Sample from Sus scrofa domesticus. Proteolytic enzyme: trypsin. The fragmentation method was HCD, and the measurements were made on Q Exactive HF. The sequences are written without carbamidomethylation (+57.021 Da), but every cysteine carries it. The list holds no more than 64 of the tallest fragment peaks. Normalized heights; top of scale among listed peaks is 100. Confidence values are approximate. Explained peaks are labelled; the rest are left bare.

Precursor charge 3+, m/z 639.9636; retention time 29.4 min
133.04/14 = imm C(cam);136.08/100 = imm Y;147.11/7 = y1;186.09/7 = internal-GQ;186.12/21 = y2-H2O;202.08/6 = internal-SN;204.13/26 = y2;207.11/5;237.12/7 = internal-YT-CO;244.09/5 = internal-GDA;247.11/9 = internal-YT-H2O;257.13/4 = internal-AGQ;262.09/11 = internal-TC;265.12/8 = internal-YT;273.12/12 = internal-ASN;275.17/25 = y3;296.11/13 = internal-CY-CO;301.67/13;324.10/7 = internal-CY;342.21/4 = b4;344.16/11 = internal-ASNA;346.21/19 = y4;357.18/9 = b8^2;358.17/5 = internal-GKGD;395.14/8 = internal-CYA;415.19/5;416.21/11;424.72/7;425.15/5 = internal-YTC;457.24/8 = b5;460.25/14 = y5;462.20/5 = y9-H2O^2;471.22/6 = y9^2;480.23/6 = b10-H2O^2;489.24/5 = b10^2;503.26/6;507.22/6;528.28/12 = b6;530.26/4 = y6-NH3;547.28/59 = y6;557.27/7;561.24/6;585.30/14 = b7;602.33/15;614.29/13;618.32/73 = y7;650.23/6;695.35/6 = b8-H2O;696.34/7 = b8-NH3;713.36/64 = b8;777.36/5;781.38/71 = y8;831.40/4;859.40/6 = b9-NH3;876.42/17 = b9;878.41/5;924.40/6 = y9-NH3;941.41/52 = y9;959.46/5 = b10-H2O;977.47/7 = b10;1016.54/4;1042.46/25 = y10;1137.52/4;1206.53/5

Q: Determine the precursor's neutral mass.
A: Subtract 1.00728 from the m/z and multiply the result by 3: 1916.869 Da.

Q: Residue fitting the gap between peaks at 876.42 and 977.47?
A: The step is 101.05; threonine (T) has residue mass 101.05 and matches it.

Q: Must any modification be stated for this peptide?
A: No modifications to list.

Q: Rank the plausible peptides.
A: VGKGDAGQYTCYASNAAGK
Estimated probability: 0.99

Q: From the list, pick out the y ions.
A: y1, y2, y3, y4, y5, y6, y7, y8, y9 and y10.